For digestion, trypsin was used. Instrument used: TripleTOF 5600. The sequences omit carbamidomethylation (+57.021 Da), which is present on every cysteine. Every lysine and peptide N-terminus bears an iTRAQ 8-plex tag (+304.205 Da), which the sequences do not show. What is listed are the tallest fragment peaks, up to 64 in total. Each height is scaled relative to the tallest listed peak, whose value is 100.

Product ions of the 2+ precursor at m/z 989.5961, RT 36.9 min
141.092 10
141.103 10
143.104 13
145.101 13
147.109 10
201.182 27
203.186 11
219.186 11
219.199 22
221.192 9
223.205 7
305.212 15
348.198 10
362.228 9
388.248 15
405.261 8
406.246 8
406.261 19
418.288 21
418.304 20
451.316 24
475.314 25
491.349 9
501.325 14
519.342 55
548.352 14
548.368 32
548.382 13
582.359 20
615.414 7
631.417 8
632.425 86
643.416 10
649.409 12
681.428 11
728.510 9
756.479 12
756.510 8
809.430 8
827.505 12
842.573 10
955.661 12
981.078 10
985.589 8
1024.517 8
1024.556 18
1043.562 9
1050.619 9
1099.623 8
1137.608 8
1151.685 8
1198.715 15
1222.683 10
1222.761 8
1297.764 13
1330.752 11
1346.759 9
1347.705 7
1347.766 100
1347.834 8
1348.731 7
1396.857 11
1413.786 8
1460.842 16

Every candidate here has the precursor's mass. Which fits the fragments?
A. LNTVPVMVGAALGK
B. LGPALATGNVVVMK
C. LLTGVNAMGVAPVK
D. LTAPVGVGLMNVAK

LGPALATGNVVVMK, labeled B. Number of matched b and y ions: 3 for A, 14 for B, 4 for C and 3 for D.

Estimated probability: 99%
Annotated peaks:
- 451.316: y1
- 582.359: y2
- 681.428: y3
- 1050.619: y7
- 1151.685: y8
- 418.304: b1
- 475.314: b2
- 643.416: b4
- 756.479: b5
- 985.589: b8
- 1099.623: b9
- 1198.715: b10
- 1297.764: b11
- 1396.857: b12
- 615.414: a4
- 981.078: precursor-NH3++
- 305.212: tag ion